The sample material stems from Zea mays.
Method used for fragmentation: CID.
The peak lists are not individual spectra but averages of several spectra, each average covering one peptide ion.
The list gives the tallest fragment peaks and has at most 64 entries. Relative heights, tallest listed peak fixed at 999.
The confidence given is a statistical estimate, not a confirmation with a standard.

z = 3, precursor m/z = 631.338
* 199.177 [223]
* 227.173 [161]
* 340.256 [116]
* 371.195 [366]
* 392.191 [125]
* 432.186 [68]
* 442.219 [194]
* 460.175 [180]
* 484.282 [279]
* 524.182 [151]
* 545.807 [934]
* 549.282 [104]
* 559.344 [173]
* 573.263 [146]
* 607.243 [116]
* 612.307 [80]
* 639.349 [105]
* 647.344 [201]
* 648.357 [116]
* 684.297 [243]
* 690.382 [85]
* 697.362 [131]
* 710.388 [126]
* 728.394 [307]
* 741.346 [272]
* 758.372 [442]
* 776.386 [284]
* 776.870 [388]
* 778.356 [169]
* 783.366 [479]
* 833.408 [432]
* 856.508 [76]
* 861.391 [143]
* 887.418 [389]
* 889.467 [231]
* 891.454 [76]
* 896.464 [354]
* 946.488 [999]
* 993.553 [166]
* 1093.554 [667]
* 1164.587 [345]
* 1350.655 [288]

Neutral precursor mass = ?
Evaluating 3 × (m/z − 1.00728) gives 1890.992 Da.

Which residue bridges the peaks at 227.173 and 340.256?
A difference of 113.083 is observed; it matches leucine or isoleucine (L/I), residue mass 113.084.

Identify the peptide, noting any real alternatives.
- LIIAMDAAFGLEYLHSK (confidence 0.99)

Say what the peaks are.
199.18 a2, 227.17 b2, 340.26 b3, 371.20 y3, 484.28 y4, 639.35 b6-H2O, 647.34 y5, 648.36 y5 M+1, 710.39 b7-H2O, 728.39 b7, 741.35 y13^2, 758.37 y6-H2O, 776.39 y6, 776.87 y14^2, 833.41 y15^2, 889.47 y7, 946.49 b9, 1093.55 y9, 1164.59 y10, 1350.66 y12

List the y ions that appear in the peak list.
y3, y4, y5, y6, y7, y9, y10, y12, y13, y14 and y15.

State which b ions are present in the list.
b2, b3, b7 and b9.

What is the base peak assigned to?
m/z 946.488, ion b9, the first 9 residues (LIIAMDAAF), charge 1+.

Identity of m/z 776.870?
The annotation at m/z 776.870 is y14^2, which stands for the last 14 residues (AMDAAFGLEYLHSK), charge 2+.